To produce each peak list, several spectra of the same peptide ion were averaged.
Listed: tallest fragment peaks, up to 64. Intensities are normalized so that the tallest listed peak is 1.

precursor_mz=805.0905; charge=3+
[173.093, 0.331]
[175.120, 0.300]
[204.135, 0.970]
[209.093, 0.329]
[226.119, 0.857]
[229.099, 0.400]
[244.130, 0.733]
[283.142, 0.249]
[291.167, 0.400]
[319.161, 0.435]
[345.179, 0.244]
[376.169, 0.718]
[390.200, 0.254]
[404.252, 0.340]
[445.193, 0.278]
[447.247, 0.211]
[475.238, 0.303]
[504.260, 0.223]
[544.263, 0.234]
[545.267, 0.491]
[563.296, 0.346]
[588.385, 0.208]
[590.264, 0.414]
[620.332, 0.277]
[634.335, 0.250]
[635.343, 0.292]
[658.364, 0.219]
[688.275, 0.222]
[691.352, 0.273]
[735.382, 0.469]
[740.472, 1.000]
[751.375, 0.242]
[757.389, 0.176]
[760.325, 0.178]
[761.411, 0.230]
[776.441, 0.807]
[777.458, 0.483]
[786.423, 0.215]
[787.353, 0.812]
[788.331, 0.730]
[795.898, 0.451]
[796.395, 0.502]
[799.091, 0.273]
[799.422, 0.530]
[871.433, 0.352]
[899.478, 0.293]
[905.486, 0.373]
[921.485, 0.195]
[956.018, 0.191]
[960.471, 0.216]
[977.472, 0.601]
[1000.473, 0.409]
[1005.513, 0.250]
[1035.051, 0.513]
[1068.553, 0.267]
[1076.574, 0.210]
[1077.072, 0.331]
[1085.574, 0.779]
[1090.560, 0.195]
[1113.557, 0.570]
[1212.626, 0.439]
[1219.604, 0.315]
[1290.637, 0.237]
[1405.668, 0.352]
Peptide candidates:
1) DKTGTLTQDKIVLENHTDISGK | 0.99
Mods: none
Formula: C102H173N29O38
Protein match: Magnesium-transporting ATPase, P-type 1 (mgtA, P0ABB8)
Order not shown by the fragments: D1-K2, G4-T5, T7-D9, K10-I11, T17-D18, G21-K22
Fragment matches:
  204.14 y2
  226.12 b2-H2O
  1085.57 y20++
  244.13 b2
  1113.56 y10
  799.42 p-NH3+++
  1035.05 y19++
  1212.63 y11
  1000.47 y9
  291.17 y3
  871.43 y8
  404.25 y4
  1077.07 y20-NH3++
  173.09 b3++
  899.48 y16++
  620.33 y6
  799.09 p-H2O+++
  1005.51 b18++
  345.18 b3
  960.47 b9
  1076.57 y20-H2O++
  956.02 y17++
  757.39 y7

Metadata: Organism(s): Escherichia coli. Peptide fragmentation: HCD.